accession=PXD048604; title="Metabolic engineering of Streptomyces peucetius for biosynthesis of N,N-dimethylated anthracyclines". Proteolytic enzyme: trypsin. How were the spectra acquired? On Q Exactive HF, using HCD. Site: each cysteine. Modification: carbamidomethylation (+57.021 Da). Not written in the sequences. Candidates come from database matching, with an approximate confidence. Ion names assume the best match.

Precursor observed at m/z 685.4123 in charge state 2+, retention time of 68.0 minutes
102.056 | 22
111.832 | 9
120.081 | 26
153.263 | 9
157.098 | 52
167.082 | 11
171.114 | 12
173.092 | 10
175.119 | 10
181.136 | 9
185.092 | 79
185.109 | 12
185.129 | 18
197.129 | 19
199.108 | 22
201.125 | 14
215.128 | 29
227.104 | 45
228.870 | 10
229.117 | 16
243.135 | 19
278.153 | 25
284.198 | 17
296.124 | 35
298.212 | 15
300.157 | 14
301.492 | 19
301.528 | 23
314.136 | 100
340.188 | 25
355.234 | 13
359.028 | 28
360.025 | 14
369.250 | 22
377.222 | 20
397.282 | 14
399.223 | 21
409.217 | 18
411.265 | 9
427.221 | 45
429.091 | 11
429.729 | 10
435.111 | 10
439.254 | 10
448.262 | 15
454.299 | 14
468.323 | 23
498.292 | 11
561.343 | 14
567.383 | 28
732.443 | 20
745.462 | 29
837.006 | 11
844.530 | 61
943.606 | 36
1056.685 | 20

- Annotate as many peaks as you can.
  y2 +MK (278.153); y3 +V (377.222); y4 +A (448.262); y5 +L (561.343); y7 +AL (745.462); y8 +V (844.530); y9 +V (943.606); y10 +L (1056.685); b2 +SP (185.092); b3 +E (314.136); b4 +L (427.221); b2-H2O (167.082); b3-H2O (296.124); a2 (157.098); a4 (399.223); internal VA (171.114); internal AL (185.129); internal PE-CO (199.108); internal PE (227.104); internal EL (243.135); internal VAL (284.198); internal ALL (298.212); internal PEL (340.188); internal ALLA (369.250); internal VALL (397.282); internal PELV (439.254); imm(E) (102.056)

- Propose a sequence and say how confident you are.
  SPELVVALLAVMK
P(correct): 99%
Lower-ranked matches: none in contention

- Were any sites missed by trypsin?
  None.

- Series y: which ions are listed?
  y2, y3, y4, y5, y7, y8, y9 and y10.

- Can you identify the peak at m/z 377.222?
  The peak at m/z 377.222 is the ion y3, which here means the last 3 residues (VMK), charge 1+.

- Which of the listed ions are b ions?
  b2, b3 and b4.